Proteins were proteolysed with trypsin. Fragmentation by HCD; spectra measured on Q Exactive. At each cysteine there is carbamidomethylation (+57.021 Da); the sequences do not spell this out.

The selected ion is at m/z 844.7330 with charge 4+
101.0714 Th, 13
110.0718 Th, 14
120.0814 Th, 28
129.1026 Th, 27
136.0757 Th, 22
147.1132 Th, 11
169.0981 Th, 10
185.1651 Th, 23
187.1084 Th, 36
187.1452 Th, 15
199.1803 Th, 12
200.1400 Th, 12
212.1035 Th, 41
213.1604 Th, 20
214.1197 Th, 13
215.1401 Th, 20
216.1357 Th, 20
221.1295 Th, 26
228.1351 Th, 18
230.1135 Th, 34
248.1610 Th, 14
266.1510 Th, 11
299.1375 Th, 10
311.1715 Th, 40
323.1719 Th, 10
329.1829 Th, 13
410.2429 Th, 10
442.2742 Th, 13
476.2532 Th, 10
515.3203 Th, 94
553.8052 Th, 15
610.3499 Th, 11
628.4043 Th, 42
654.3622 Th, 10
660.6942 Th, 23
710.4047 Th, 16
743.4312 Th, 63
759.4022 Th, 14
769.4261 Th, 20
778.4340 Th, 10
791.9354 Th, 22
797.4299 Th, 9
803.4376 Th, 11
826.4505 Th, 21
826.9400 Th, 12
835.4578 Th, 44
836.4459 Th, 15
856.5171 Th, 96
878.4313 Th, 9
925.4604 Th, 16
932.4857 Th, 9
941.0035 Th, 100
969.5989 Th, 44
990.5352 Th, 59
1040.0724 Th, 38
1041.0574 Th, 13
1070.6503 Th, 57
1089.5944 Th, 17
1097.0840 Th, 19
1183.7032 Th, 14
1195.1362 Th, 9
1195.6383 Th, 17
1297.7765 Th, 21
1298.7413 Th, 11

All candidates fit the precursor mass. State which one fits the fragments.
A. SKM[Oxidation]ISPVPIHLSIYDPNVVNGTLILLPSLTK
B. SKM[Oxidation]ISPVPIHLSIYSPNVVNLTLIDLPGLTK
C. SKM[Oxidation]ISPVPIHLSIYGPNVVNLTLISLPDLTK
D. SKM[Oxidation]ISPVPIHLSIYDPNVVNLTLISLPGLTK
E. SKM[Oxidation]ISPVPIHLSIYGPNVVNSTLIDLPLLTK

The answer is SKM[Oxidation]ISPVPIHLSIYSPNVVNLTLIDLPGLTK, option B. Matched b and y ions by option: 9 for A, 23 for B, 9 for C, 11 for D and 9 for E.

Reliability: very strong
Assigned peaks: 147.1132 y1, 248.1610 y2, 515.3203 y5, 628.4043 y6, 743.4312 y7, 856.5171 y8, 969.5989 y9, 1070.6503 y10, 1297.7765 y12, 216.1357 b2, 476.2532 b4, 759.4022 b7, 553.8052 b10++, 610.3499 b11++, 710.4047 b13++, 791.9354 b14++, 835.4578 b15++, 941.0035 b17++, 990.5352 b18++, 660.6942 b18+++, 1040.0724 b19++, 1097.0840 b20++, 769.4261 b21+++, 129.1026 y1-H2O, 826.4505 b15-H2O++, 826.9400 b15-NH3++, 932.4857 b17-NH3++, 1195.6383 b22-NH3++, 187.1452 int(LT-CO), 200.1400 int(NL-CO), 212.1035 int(PN), 214.1197 int(NV), 215.1401 int(LT), 228.1351 int(NL), 299.1375 int(SPN), 311.1715 int(PNV), 329.1829 int(NLT), 410.2429 int(PNVV), 110.0718 immonium H, 136.0757 immonium Y